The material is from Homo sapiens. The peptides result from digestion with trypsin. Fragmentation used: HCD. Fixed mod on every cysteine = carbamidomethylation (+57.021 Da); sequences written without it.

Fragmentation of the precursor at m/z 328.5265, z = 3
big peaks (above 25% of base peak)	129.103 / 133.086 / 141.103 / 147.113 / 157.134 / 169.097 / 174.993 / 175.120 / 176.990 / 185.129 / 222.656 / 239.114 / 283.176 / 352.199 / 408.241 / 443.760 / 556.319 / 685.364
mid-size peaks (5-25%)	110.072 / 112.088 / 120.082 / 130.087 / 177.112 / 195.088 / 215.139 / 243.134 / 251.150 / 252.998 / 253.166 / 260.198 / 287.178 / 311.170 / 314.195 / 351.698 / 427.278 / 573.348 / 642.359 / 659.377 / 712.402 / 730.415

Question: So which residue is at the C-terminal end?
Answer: Arginine, symbol R.

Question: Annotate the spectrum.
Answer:
175.120: y1 +R
222.656: y3(2+) +LR
573.348: y4 +E
287.178: y4(2+)
351.698: y5(2+) +E
408.241: y6(2+) +L
443.760: y7(2+) +A
169.097: b2 +PA
314.195: y2-17
427.278: y3-17
556.319: y4-17
685.364: y5-17
141.103: a2
112.088: R-17 immonium

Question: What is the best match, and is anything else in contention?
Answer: {"PALEELRR": "very strong"}

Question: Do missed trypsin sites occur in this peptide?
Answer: 1 left uncut: after R7.

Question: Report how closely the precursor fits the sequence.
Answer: The m/z should be 328.5259 in theory, so the error is +1.7 ppm.

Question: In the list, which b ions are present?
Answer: b2.

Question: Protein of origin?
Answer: 26S proteasome non-ATPase regulatory subunit 2 (PSMD2, Q13200), residues 73 to 80.